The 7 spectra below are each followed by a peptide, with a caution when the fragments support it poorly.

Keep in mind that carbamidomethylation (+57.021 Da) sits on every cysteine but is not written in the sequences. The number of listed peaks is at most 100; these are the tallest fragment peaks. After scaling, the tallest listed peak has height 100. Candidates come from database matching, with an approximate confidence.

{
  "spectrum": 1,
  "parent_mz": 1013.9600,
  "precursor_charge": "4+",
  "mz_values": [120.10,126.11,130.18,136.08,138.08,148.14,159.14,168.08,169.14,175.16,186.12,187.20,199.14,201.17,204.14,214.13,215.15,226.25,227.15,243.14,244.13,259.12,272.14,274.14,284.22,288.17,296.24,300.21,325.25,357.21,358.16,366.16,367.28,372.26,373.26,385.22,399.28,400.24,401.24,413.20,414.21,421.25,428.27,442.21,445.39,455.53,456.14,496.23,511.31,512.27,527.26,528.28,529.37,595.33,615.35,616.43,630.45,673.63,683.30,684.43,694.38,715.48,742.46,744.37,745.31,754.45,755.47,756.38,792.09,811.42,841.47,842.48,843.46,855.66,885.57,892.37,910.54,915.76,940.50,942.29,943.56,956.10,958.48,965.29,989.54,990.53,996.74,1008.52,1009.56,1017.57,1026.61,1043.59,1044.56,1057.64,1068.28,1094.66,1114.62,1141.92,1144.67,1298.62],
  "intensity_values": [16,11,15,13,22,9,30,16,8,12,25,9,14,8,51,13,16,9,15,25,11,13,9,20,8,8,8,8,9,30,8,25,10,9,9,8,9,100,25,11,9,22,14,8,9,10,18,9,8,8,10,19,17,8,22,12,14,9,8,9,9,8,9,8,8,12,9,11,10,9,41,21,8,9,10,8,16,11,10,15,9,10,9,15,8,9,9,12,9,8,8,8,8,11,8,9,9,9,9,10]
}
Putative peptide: IENVATSIFVTHQEPTPEGDGSWISDSFS[Phospho]PESQPGAR 98%
Modified residues: phosphorylation on S29
Precursor neutral mass: 4051.811 Da
Stretches of unproven order: I1-E2, V4-A5, T6-S7, I8-F28, P34-A36
Interpreted peaks: immonium F at 120.10; immonium W at 159.14; y_1 at 175.16; a_2 at 215.15; b_2 at 243.14; b_3 at 357.21; b_3 iso1 at 358.16; y_4 at 400.24; y_4 iso1 at 401.24; y_8²⁺ at 421.25; a_4 at 428.27; y_5-NH3 at 511.31; b_5 at 527.26; y_5 at 528.28; y_6 at 615.35; y_6 iso1 at 616.43; b_7 at 715.48; y_7 at 744.37; b_8-NH3 at 811.42; y_8 at 841.47; y_8 iso1 at 842.48; y_9-H3PO4 at 910.54; b_9-NH3 at 958.48; y_9 at 1008.52; y_9 iso1 at 1009.56

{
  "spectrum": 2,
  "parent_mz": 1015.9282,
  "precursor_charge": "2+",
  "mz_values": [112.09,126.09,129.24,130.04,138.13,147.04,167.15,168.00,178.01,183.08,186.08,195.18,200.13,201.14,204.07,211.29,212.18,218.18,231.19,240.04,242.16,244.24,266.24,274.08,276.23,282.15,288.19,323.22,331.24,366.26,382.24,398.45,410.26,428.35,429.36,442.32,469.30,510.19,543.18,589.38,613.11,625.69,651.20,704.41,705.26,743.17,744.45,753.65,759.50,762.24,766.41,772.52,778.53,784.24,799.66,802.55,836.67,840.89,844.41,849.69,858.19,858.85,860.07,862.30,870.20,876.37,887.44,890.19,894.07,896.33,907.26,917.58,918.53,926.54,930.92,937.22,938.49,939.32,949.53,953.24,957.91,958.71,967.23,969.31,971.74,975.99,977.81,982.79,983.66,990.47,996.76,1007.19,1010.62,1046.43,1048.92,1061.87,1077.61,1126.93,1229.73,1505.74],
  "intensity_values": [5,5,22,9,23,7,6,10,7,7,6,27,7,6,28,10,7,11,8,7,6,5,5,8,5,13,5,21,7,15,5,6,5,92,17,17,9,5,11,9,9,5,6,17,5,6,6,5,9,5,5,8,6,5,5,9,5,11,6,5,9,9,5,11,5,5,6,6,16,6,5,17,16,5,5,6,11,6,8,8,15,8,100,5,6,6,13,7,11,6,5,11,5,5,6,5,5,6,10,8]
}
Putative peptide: GHKHEDGTQS[Phospho]DSEDPLAK 75%; alternatively GHKHEDGTQSDS[Phospho]EDPLAK 20%
Precursor neutral mass: 2029.842 Da
Interpreted peaks (first sequence): y_1-H2O at 129.24; y_1 at 147.04; a_2 at 167.15; b_2 at 195.18; y_2-H2O at 200.13; y_2 at 218.18; b_3 at 323.22; y_3 at 331.24; y_4-H2O at 410.26; y_4 at 428.35; y_4 iso1 at 429.36; b_4-H2O at 442.32; y_5 at 543.18; b_5 at 589.38; b_6 at 704.41; b_6 iso1 at 705.26; b_7-NH3 at 744.45; y_7 at 759.50; b_8-H2O at 844.41; b_8 at 862.30; b_17-H3PO4²⁺ at 894.07; y_17-H3PO4²⁺ at 938.49; p-H3PO4²⁺ at 967.23; b_9 at 990.47; p-H2O²⁺ at 1007.19; y_12-H3PO4 at 1229.73; b_14-H3PO4 at 1505.74

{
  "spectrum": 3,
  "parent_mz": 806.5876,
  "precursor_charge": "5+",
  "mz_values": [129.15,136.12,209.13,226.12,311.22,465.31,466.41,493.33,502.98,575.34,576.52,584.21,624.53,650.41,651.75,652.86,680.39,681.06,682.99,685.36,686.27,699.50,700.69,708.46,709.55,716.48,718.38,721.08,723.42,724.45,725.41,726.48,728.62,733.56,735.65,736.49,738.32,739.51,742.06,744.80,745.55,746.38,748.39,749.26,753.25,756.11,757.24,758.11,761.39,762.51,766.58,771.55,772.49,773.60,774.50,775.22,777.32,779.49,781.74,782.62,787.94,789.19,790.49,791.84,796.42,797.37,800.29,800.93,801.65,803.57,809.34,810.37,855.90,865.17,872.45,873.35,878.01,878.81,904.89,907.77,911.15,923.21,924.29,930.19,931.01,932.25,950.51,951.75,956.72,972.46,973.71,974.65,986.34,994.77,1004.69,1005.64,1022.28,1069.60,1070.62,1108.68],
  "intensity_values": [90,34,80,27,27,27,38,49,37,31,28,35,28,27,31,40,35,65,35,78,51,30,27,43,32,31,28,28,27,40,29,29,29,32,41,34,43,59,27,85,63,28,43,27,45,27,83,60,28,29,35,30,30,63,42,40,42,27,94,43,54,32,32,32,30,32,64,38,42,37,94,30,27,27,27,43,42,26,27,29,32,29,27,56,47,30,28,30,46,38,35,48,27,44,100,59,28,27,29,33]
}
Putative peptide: AHTGDGAKPDS[Phospho]PQKETLEVENQQEGGLKPLAQEHGPR 95%
Modified residues: phosphorylation on S11
Precursor neutral mass: 4027.902 Da
Stretches of unproven order: A1-H2, T3-K8, P9-D10, S11-L17, E18-V19, E20-N21, Q22-K28, P29-A31, Q32-E33, H34-R37
Interpreted peaks: b_2 at 209.13; y_3-H2O at 311.22; y_4 at 466.41; y_6 at 723.42; b_8 at 738.32; b_21³⁺ at 762.51; b_17²⁺ or y_8 at 907.77; b_18-H3PO4²⁺ at 923.21; b_10 at 950.51; y_18²⁺ at 994.77; y_9 at 1004.69; y_9 iso1 at 1005.64; y_20²⁺ at 1108.68

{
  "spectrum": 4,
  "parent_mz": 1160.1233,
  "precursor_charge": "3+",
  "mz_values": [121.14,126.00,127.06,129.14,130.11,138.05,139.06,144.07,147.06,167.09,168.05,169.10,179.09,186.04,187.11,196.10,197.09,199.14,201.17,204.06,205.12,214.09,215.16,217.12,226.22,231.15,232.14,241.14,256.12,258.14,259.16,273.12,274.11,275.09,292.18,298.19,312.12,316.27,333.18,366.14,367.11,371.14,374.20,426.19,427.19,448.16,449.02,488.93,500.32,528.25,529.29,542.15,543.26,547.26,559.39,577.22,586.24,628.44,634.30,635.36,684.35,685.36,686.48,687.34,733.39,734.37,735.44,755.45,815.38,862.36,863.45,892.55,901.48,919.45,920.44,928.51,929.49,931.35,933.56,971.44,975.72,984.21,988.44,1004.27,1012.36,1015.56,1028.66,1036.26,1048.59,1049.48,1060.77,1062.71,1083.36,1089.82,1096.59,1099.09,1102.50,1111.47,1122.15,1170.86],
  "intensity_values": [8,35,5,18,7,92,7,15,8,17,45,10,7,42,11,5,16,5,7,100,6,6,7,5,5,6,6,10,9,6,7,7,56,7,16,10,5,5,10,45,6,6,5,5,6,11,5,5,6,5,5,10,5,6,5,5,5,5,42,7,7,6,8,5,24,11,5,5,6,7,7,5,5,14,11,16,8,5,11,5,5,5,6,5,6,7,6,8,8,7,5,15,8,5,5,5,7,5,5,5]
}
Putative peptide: KLEEGEEISGS[Phospho]DISGSEEDDDEEGEVGEDGEK 70%; alternatively KLEEGEEIS[Phospho]GSDISGSEEDDDEEGEVGEDGEK 25%
Precursor neutral mass: 3477.348 Da
Interpreted peaks (first sequence): y_1-H2O at 129.14; y_1 at 147.06; y_3²⁺ at 167.09; b_3²⁺ at 186.04; y_2-H2O at 258.14; y_2-NH3 at 259.16; y_3 at 333.18; y_4 at 448.16; b_4 at 500.32; y_5 at 577.22; y_6 at 634.30; y_6 iso1 at 635.36; b_6 at 686.48; y_7 at 733.39; b_7 at 815.38; y_8 at 862.36; y_9 at 919.45; b_8 at 928.51; b_8 iso1 at 929.49; b_9 at 1015.56; y_10 at 1048.59; y_10 iso1 at 1049.48; b_21-H3PO4²⁺ at 1102.50

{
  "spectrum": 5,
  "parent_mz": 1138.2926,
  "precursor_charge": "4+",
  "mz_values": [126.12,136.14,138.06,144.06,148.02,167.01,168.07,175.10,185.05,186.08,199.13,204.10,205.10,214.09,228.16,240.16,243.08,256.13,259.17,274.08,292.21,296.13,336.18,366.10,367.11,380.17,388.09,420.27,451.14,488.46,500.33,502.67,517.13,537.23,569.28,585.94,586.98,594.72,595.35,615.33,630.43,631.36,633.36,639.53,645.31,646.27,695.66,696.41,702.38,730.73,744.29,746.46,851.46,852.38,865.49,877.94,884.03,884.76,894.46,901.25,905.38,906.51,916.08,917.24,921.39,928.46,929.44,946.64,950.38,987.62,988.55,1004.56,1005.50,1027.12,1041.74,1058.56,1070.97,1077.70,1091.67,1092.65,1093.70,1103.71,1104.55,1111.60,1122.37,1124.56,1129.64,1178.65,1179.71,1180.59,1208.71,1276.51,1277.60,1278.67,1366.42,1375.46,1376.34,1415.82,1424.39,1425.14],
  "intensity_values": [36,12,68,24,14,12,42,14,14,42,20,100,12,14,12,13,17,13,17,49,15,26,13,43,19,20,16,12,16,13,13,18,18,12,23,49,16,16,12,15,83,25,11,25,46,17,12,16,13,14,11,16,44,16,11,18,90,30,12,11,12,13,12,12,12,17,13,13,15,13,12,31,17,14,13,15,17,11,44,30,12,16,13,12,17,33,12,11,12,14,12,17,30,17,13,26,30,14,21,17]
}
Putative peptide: LNCEQPYVTTAIISIPTPPVTT[Phospho]PEGDDRPESPEYSGGNIVR 45%; alternatively LNCEQPYVTTAIISIPTPPVTTPEGDDRPES[Phospho]PEYSGGNIVR 25%; alternatively LNCEQPYVTTAIISIPTPPVT[Phospho]TPEGDDRPESPEYSGGNIVR 15%
Precursor neutral mass: 4549.141 Da
Interpreted peaks (first sequence): immonium Y at 136.14; y_1 at 175.10; b_2 at 228.16; y_2 at 274.08; b_3 at 388.09; b_4 at 517.13; y_6 at 615.33; b_5 at 645.31; b_5 iso1 at 646.27; y_7 at 702.38; y_23³⁺ or y_24-H3PO4³⁺ at 851.46; y_8 at 865.49; y_24³⁺ at 884.03; b_7 at 905.38; b_8 at 1004.56; b_8 iso1 at 1005.50; y_10 at 1091.67; y_10 iso1 at 1092.65; y_11 or y_21²⁺ at 1178.65; y_23²⁺ or y_24-H3PO4²⁺ at 1276.51; b_11 at 1277.60; b_11 iso1 at 1278.67; y_26-H3PO4²⁺ or y_25²⁺ at 1375.46; y_26²⁺ at 1424.39

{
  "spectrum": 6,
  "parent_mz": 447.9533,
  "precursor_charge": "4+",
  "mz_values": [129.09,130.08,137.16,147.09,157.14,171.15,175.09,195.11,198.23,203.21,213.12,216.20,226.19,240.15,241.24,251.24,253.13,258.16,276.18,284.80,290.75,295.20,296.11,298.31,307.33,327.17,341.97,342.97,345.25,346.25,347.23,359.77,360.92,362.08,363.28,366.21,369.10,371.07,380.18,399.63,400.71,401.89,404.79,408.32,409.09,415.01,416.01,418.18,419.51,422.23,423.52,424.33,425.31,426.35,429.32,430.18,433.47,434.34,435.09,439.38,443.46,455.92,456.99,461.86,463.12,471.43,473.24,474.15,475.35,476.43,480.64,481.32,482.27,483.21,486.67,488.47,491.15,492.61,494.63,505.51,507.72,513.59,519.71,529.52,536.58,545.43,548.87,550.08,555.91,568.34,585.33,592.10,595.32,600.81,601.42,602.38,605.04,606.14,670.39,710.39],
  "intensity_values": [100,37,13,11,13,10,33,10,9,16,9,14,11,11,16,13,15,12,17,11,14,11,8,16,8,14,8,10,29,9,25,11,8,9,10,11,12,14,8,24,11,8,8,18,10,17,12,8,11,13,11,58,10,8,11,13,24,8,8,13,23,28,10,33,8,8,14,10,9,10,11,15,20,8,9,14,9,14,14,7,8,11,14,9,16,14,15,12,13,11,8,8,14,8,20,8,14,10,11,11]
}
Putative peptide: SKEEQELHDIHS[Phospho]TR 85%; alternatively SKEEQELHDIHST[Phospho]R 15%
Modified residues: phosphorylation on S12
Precursor neutral mass: 1787.784 Da
Stretches of unproven order: S1-K2, E3-L7, I10-S12
Interpreted peaks (first sequence): y_1 at 175.09; b_2 at 216.20; y_2 at 276.18; b_3 or y_3-H3PO4 at 345.25; y_6²⁺ at 404.79; y_7-H3PO4²⁺ at 424.33; y_7²⁺ at 473.24; b_9²⁺ at 548.87; y_5-H3PO4 at 595.32; y_6-H3PO4 at 710.39

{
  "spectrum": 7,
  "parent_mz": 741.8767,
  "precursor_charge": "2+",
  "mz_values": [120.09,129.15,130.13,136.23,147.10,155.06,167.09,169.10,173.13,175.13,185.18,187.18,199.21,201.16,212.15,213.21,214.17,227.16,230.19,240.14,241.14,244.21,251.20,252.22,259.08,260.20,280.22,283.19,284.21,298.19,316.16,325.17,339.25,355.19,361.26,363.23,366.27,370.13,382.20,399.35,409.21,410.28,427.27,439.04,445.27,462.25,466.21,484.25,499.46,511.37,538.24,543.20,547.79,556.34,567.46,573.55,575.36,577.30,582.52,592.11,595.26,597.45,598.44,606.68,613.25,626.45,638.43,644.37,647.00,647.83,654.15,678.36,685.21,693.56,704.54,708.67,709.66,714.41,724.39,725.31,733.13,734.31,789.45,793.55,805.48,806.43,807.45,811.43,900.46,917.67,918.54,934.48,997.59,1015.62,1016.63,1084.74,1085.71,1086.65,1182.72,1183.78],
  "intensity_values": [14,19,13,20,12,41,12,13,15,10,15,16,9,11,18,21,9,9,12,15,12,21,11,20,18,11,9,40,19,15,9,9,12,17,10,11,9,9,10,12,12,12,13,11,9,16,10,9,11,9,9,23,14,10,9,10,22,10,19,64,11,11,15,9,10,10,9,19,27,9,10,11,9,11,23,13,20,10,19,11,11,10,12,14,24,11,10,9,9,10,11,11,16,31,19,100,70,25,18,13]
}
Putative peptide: ATQPS[Phospho]LTELTTLK 85%; alternatively ATQPSLT[Phospho]ELTTLK 15%
Modified residues: phosphorylation on S5
Precursor neutral mass: 1481.739 Da
Stretches of unproven order: A1-T2, P4-S5, T11-L12
Interpreted peaks (first sequence): y_1 at 147.10; b_2-H2O at 155.06; b_2 at 173.13; b_3-H2O at 283.19; y_3 at 361.26; y_4 at 462.25; y_5 at 575.36; y_10²⁺ at 592.11; b_6 at 678.36; y_6 at 704.54; p-H2O²⁺ at 733.13; y_7 at 805.48; y_7 iso1 at 806.43; y_8 at 918.54; y_10-H3PO4 at 1084.74; y_10 at 1182.72; y_10 iso1 at 1183.78

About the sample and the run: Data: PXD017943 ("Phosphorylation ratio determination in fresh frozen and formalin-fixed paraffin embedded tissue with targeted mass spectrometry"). The sample material stems from Homo sapiens. Measured on Orbitrap Fusion Lumos. Low-resolution MS/MS; allow 0.5 m/z on fragment masses.